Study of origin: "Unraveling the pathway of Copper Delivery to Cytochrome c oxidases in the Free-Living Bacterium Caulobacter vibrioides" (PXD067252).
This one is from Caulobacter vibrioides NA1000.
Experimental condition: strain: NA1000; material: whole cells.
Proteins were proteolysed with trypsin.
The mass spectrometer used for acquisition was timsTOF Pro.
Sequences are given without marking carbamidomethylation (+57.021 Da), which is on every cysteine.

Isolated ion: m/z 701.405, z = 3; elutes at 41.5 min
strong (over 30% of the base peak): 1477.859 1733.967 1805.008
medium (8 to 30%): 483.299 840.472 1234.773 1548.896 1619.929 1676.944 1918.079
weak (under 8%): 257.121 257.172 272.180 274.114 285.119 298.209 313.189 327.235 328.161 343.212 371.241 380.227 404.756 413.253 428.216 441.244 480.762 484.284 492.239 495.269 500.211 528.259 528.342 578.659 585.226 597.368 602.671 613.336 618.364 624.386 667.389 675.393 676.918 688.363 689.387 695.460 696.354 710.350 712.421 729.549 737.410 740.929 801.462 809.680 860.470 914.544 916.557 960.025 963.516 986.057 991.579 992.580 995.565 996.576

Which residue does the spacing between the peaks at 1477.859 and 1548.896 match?
Taking the difference yields 71.037, in agreement with alanine (A), residue mass 71.037.

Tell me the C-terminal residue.
The residue is arginine (R).

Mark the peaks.
b3 at 298.209, internal ALAG at 313.189, y3 at 371.241, y7 2+ at 404.756, b6 at 483.299, y12 2+ at 675.393, y16-H2O 2+ at 801.462, b12-H2O at 963.516, y21-H2O 2+ at 986.057, y9-NH3 at 991.579, y9-NH3 M+1 at 992.580, y11 at 1234.773, y14 at 1477.859, y15 at 1548.896, y16 at 1619.929, y17 at 1676.944, y18 at 1733.967, y19 at 1805.008, y20 at 1918.079

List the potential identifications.
* LALAGGAAGADLLAEAPLRPVR - 99%

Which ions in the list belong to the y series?
y3, y7, y11, y12, y14, y15, y16, y17, y18, y19 and y20.

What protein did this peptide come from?
tRNA 5-methylaminomethyl-2-thiouridine biosynthesis bifunctional protein MnmC (mnmC, Q9AA58), residues 422 to 443.

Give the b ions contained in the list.
b3 and b6.

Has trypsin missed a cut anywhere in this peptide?
No, none.